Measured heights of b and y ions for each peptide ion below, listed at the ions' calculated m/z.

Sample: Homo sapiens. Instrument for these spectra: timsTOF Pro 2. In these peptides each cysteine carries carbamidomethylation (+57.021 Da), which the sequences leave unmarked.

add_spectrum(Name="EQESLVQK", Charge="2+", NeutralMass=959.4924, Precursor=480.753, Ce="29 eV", peakList={258.108: (347, "b2"), 275.171: (439, "y2"), 374.240: (428, "y3"), 387.151: (316, "b3"), 474.183: (326, "b4"), 487.324: (122, "y4"), 574.356: (816, "y5"), 686.336: (326, "b6"), 703.398: (1000, "y6")})

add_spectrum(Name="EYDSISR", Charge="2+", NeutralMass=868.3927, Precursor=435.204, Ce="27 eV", peakList={262.151: (402, "y2"), 293.113: (454, "b2"), 375.235: (289, "y3"), 408.140: (526, "b3"), 462.267: (258, "y4"), 495.172: (206, "b4"), 577.294: (1000, "y5"), 740.357: (217, "y6")})

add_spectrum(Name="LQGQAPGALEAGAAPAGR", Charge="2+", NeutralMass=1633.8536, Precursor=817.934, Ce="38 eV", peakList={232.140: (528, "y2"), 242.150: (491, "b2"), 400.230: (389, "y4"), 427.230: (426, "b4"), 471.267: (398, "y5"), 498.267: (1000, "b5"), 595.320: (287, "b6"), 599.326: (111, "y7"), 652.341: (287, "b7"), 670.363: (306, "y8"), 723.378: (213, "b8"), 799.406: (241, "y9"), 836.462: (398, "b9"), 912.490: (380, "y10"), 983.527: (361, "y11"), 1137.601: (241, "y13"), 1235.638: (444, "b14"), 1393.718: (296, "y16")})

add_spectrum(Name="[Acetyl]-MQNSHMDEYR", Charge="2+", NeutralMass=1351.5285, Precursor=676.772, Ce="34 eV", peakList={302.117: (434, "b2"), 338.182: (389, "y2"), 416.160: (248, "b3"), 467.225: (1000, "y3"), 503.192: (97, "b4"), 582.252: (522, "y4"), 713.292: (566, "y5"), 850.351: (203, "y6"), 886.318: (381, "b7"), 937.383: (327, "y7"), 1051.426: (177, "y8"), 1178.424: (212, "b9")})

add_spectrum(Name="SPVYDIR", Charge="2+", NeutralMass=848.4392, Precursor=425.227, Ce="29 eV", peakList={288.203: (1000, "y2"), 403.230: (873, "y3"), 447.224: (854, "b4"), 566.293: (964, "y4"), 665.362: (764, "y5"), 762.414: (473, "y6")})

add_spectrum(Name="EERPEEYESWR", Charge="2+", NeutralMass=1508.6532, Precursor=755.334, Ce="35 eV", peakList={415.194: (1000, "b3"), 448.230: (431, "y3"), 641.289: (196, "b5"), 740.336: (902, "y5"), 770.332: (451, "b6"), 998.421: (569, "y7")})